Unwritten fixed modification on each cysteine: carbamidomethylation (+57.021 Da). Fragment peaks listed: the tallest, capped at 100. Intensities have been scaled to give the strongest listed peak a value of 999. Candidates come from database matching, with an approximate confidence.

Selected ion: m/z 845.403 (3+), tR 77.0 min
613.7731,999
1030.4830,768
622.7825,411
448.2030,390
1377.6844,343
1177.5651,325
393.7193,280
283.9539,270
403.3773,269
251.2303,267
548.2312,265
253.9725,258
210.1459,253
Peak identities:
448.2030: b7++
622.7825: b10++
1177.5651: y10+
1377.6844: y12+
Best candidate: HREDIEDYVSLFPVEDMQPSK
Certainty: good
Modified residues: none
Matched intensity: 29%
Cleavages seen: 4 of 20
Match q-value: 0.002
Observed mass: 2533.187 Da

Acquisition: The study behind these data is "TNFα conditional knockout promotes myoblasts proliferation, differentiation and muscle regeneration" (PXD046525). The sample analysed here came from Mus musculus. Sample details: material: primary myoblasts; genotype: floxed control (Tnf flox); time: 2 days differentiation; extract: nuclear protein fraction. Digestion: trypsin. MS instrument: Orbitrap Exploris 480 | fragmentation: HCD.